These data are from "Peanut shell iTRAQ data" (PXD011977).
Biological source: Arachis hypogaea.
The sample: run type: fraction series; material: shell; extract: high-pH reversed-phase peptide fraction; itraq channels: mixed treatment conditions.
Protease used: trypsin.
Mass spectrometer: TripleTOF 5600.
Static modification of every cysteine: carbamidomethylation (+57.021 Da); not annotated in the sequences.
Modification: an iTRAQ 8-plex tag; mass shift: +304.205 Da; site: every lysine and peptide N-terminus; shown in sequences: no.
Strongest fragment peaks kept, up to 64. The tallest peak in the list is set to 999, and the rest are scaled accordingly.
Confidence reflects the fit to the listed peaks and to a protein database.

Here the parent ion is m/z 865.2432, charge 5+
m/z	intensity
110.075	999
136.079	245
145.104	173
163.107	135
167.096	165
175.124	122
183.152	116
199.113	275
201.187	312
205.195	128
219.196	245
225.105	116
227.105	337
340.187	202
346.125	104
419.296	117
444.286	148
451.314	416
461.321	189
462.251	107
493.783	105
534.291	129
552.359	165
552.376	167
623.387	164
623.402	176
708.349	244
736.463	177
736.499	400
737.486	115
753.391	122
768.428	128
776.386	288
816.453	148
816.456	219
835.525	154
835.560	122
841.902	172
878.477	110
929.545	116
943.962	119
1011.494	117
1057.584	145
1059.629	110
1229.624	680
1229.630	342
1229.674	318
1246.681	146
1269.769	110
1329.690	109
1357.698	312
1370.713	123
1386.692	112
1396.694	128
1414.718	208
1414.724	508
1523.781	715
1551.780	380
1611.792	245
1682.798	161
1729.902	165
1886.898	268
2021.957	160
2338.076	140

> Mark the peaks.
451.314 -> y1; 552.359 -> y2; 623.402 -> y3; 736.499 -> y4; 835.560 -> y5; 1059.629 -> y7; 1269.769 -> y9; 461.321 -> b1; 816.453 -> b4; 929.545 -> b5; 493.783 -> b6++; 1057.584 -> b7; 1229.630 -> b9; 1357.698 -> b10; 1414.724 -> b11; 1551.780 -> b12; 776.386 -> b12++; 1682.798 -> b13; 841.902 -> b13++; 1886.898 -> b15; 943.962 -> b15++; 1396.694 -> b11-H2O; 1523.781 -> a12; 340.187 -> int(PEL); 346.125 -> int(TDE)

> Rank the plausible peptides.
RPEEIGAGDQGHMFGYATDETPELM(ox)PLSHVLATK
Posterior probability: 99%
Lower-ranked matches: none